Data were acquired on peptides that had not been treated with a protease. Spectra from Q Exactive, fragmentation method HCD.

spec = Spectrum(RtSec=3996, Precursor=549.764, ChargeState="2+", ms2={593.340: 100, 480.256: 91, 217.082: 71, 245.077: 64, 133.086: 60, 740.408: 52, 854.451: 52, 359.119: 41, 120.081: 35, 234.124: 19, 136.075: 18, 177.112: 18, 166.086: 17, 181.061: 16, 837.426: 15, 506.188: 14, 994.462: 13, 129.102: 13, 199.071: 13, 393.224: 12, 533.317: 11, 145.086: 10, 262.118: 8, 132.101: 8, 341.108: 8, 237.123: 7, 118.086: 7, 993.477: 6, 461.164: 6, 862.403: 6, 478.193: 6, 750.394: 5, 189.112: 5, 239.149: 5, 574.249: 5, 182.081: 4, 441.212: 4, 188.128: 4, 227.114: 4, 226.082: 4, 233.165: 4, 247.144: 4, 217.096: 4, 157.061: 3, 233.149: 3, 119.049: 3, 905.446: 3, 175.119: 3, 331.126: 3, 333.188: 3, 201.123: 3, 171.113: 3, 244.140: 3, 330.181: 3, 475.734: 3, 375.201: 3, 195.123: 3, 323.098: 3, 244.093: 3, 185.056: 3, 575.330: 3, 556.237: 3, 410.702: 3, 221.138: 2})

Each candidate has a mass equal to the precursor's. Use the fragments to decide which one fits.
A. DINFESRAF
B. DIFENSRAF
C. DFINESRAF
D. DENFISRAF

DENFISRAF, labeled D. Per candidate, the matched b and y ions number 5 for A, 5 for B, 5 for C and 11 for D.

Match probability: 0.99
Fragment ions: y_5+ at 593.340, y_4+ at 480.256, a_2+ at 217.082, b_2+ at 245.077, y_6+ at 740.408, y_7+ at 854.451, b_3+ at 359.119, imm. F at 120.081, internal-NF-CO at 234.124, y_1+ at 166.086, y_7-NH3+ at 837.426, b_4+ at 506.188, y_3+ at 393.224, internal-NF at 262.118, b_3-H2O+ at 341.108, y_2+ at 237.123, b_7+ at 862.403, a_4+ at 478.193, internal-EN-H2O at 226.082, a_3+ at 331.126, internal-IS at 201.123, internal-SR at 244.140, internal-NFI at 375.201, internal-EN at 244.093, y_5-H2O+ at 575.330